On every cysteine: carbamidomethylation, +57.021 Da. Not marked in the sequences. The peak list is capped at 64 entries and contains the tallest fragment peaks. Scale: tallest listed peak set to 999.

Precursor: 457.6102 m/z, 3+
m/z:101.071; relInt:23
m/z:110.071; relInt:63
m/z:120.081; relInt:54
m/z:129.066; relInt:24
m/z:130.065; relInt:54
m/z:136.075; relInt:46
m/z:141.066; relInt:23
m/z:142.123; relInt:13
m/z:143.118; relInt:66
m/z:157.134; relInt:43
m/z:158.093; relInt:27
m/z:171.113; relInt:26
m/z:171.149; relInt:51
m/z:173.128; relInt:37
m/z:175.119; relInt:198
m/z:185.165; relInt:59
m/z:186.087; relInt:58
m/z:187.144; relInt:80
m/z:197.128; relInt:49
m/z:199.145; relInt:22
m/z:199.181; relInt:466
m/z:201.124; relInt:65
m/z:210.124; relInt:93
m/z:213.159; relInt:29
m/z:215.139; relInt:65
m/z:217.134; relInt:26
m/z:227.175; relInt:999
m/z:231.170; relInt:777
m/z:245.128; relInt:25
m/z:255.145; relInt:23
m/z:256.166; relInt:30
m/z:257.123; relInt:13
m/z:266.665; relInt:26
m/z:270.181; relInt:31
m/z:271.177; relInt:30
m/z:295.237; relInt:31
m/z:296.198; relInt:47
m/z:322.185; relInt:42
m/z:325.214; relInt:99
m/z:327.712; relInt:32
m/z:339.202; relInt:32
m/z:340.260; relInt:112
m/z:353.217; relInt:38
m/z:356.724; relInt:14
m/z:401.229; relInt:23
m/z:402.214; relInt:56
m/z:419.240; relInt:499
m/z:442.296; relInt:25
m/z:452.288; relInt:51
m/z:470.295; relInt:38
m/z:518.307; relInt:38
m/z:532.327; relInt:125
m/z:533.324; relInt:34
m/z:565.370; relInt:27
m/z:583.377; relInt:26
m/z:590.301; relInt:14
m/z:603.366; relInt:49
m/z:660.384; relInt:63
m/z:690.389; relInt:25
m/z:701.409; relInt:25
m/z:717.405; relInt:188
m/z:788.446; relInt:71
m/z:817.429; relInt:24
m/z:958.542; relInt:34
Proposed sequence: ITVVGLAGGALPFR
Probability correct: 0.99
Elemental formula: C64H107N17O16 | Calculated monoisotopic mass: 1369.8082 Da | Explained intensity: 37% | Cleavages seen: 11 of 13 | Precursor neutral mass: 1369.809 Da
Identified fragments:
419.240 → y3+
175.119 → y1+
717.405 → y7+
532.327 → y4+
210.124 → y3++
187.144 → a2+
788.446 → y8+
215.139 → b2+
660.384 → y6+
186.087 → int AGG
402.214 → y3-NH3+
120.081 → imm(F)
452.288 → b5-H2O+
197.128 → b2-H2O+
603.366 → y5+
296.198 → b3-H2O+
322.185 → y2+
470.295 → b5+
958.542 → y10+
339.202 → int GALP
270.181 → int VGL
256.166 → int VVG
565.370 → b6-H2O+
158.093 → y1-NH3+
583.377 → b6+
266.665 → y4++
401.229 → y3-H2O+
257.123 → int AGGA

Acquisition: In terms of species, the sample is from Frankia alni ACN14a. Sample details: strain: ACN14a. Proteolysis was carried out with trypsin. For these measurements the instrument was Q Exactive.